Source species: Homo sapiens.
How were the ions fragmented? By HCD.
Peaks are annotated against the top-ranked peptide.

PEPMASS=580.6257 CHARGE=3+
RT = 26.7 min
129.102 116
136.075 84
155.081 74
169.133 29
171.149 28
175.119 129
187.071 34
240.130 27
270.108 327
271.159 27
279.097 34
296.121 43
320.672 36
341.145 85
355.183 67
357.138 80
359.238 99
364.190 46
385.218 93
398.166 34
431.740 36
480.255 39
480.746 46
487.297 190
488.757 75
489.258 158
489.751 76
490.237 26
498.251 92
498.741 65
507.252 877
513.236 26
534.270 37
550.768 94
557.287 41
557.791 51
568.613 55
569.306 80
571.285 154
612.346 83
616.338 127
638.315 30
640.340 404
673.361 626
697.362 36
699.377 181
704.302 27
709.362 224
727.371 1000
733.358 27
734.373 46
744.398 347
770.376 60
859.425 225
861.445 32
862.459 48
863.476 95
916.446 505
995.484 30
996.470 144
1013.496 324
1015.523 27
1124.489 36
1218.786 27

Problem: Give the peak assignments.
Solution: 175.12 y1 +R; 359.24 y3 +AI; 487.30 y4 +Q; 616.34 y5 +E; 673.36 y6 +G; 744.40 y7 +A; 859.43 y8 +D; 916.45 y9 +G; 1013.50 y10 +P; 507.25 y10++; 550.77 y11++ +S; 385.22 b3 +LRD; 569.31 b5 +PS; 640.34 b6 +A; 320.67 b6++; 727.37 b7 +S; 364.19 b7++; 996.47 b10 +PGD; 498.74 b10++; 995.48 y10-H2O; 498.25 y10-H2O++; 709.36 b7-H2O; 355.18 b7-H2O++; 612.35 a6; 699.38 a7; 155.08 int PG; 187.07 int DA; 270.11 int PGD; 341.15 int PGDA; 357.14 int SPGD; 398.17 int PGDAG

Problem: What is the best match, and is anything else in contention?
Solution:
#1 LRDPSASPGDAGEQAIR	firm, 99%

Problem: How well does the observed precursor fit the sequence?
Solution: From the calculated m/z, 580.6272, an error of -2.6 ppm follows.